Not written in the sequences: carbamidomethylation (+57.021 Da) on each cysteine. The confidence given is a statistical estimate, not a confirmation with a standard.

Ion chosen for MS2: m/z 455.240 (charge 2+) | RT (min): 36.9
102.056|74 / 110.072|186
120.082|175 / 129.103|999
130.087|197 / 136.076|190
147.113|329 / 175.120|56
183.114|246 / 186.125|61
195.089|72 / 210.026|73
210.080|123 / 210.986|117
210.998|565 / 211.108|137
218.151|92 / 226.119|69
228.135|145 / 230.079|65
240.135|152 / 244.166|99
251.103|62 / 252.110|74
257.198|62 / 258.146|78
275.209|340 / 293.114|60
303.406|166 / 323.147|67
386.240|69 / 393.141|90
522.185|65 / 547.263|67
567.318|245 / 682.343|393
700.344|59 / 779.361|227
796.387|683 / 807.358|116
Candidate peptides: {"LNDYEKK": "99%"}
Calculated mass: 908.4603 Da | Cleavages seen: 5 of 6 | Neutral mass: 908.465 Da
Annotated peaks: y1 (147.113); y2 (275.209); y4 (567.318); y5 (682.343); y6 (796.387); b2 (228.135); y1-H2O (129.103); y1-NH3 (130.087); y2-H2O (257.198); y3-H2O (386.240); y6-NH3 (779.361); b2-NH3 (211.108); internal ND (230.079); internal EK-H2O (240.135); internal EK (258.146); internal YE (293.114); internal NDY (393.141); internal NDYE (522.185); imm E (102.056); imm Y (136.076)

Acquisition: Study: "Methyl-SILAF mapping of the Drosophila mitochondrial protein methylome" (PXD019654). This one is from Drosophila melanogaster. Proteins were subjected to digestion with trypsin. Precursor fragmentation: HCD.